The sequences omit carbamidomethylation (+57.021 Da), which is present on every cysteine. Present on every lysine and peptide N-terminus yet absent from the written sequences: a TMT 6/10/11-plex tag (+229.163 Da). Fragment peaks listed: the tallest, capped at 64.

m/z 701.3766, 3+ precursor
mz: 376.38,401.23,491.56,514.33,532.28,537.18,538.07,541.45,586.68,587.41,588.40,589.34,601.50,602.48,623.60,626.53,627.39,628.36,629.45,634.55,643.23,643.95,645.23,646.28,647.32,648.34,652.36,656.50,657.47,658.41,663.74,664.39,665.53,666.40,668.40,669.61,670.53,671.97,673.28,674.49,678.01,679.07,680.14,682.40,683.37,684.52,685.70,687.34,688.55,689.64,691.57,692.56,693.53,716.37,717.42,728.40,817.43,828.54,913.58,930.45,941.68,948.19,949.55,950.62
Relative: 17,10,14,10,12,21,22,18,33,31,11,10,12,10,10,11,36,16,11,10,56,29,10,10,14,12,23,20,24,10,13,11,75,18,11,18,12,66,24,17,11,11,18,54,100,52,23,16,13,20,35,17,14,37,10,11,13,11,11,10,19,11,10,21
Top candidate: GQGSLLQCVLTPGDPFIA
Estimated confidence: strong
Molecular formula: C91[13C]4H153N22[15N]O28S
Precursor error: -0.0 ppm
Matched intensity: 15%
Cleavages seen: 6 of 17
Precursor neutral mass: 2101.108 Da
Cleavage: one end was not made by the enzyme
Peak labels: b9(2+) at 586.68; b10(2+) at 643.23; y7 at 716.37; y7 isotope at 717.42; y8 at 817.43; b14(2+) at 828.54; b7 at 913.58; y9 at 930.45; b16(2+) at 950.62

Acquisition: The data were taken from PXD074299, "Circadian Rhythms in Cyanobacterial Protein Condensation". This one is from Synechococcus elongatus PCC 7942 = FACHB-805. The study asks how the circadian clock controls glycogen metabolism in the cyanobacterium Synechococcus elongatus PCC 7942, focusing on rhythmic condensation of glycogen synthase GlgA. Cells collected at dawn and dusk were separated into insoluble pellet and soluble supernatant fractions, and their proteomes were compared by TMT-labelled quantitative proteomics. Sample details: strain: PCC 7942; time: dawn; extract: soluble supernatant fraction. The peptides come from proteins digested with trypsin. Mass spectrometer Orbitrap Fusion Lumos, fragmentation CID. Fragment masses are of low resolution, good to about 0.5 m/z.